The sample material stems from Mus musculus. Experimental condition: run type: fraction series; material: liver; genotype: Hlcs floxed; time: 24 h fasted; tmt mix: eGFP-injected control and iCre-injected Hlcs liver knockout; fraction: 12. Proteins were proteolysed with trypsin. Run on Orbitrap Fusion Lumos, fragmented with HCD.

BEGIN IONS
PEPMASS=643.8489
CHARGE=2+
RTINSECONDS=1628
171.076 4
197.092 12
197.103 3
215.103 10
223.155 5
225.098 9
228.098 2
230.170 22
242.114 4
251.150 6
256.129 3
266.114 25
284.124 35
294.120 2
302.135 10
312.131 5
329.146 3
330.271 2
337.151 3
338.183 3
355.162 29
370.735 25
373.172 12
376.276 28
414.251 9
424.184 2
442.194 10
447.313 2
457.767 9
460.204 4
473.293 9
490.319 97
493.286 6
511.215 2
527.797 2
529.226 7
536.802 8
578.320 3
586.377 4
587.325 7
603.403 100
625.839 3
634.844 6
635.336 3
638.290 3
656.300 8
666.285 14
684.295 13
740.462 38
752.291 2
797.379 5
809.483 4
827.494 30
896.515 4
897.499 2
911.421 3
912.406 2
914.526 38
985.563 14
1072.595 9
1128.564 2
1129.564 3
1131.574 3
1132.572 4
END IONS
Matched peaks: 376.276 [y1 +K[+229.1629]], 490.319 [y2 +N], 603.403 [y3 +L], 740.462 [y4 +H], 827.494 [y5 +S], 414.251 [y5++], 914.526 [y6 +S], 457.767 [y6++], 985.563 [y7 +A], 493.286 [y7++], 1072.595 [y8 +S], 536.802 [y8++], 587.325 [y9++ +T], 215.103 [b2 +[+42.0106]-AT], 302.135 [b3 +S], 373.172 [b4 +A], 460.204 [b5 +S], 684.295 [b7 +SH], 797.379 [b8 +L], 911.421 [b9 +N], 473.293 [y2-NH3], 586.377 [y3-NH3], 809.483 [y5-H2O], 896.515 [y6-H2O], 897.499 [y6-NH3], 527.797 [y8-H2O++], 578.320 [y9-H2O++], 197.092 [b2-H2O], 284.124 [b3-H2O], 355.162 [b4-H2O], 442.194 [b5-H2O], 529.226 [b6-H2O], 666.285 [b7-H2O], 656.300 [a7], 634.844 [prec-H2O++], 635.336 [prec-NH3++], 197.103 [internal SH-CO], 223.155 [internal HL-CO], 225.098 [internal SH], 251.150 [internal HL], 294.120 [internal SSH-H2O], 312.131 [internal SSH], 338.183 [internal SHL], 230.170 [intact tag]
Top candidate: [+42.0106]-ATSASSHLNK[+229.1629] (confidence 99%)
PTMs: acetylation on the N-terminus and a TMT 6/10/11-plex tag on K10
Molecular formula: C51[13C]4H92N15[15N]O19
Theoretical neutral mass: 1285.6829 Da
Error: +0.3 ppm
Matched intensity: 87%
Bond coverage: 9 of 9
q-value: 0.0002
From protein: Glutamine synthetase (Glul, P15105)
Organism: Mus musculus
Residues the ladder does not order: none